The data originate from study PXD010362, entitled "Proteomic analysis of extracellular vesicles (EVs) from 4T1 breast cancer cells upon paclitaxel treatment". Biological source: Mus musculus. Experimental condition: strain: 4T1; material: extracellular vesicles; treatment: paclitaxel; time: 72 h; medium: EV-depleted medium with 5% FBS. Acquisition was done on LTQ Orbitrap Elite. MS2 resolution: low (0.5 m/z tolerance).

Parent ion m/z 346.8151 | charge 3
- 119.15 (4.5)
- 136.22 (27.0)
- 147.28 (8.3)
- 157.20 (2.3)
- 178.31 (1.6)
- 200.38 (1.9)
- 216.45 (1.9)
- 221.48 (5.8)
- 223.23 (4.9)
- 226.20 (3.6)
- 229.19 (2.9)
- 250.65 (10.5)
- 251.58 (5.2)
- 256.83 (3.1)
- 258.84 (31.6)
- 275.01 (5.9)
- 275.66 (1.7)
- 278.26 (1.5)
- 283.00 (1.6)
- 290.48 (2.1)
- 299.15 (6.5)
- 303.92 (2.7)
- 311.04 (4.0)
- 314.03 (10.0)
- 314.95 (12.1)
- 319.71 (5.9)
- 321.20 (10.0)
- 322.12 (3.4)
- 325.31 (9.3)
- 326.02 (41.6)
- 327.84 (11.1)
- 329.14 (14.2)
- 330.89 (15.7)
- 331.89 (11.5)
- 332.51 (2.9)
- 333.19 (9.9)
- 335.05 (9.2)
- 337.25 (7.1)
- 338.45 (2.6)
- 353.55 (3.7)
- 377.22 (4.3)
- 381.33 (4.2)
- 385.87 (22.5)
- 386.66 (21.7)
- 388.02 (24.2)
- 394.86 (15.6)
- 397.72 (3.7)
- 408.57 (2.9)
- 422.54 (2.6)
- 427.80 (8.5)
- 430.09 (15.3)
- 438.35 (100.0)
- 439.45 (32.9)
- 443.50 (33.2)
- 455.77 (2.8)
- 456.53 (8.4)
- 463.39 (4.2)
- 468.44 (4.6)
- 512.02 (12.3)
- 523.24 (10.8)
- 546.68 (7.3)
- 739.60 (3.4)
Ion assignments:
ion	m/z
y1+ +K	147.28
y4+ +DM(ox)N	523.24
y5++ +H	330.89
y6++ +Q	394.86
y7++ +S	438.35
b4++	258.84
y6-H2O++	385.87
immonium Y	136.22
Proposed sequence: YSQHDM(ox)NK, 98%
Mods: oxidation on M6
Formula: C42H63N13O16S
Mass error: -0.2 ppm
Cleavages seen: 5 of 7
Protein match: Annexin A1 (Anxa1, P10107)
Stretches of unproven order: D5-N7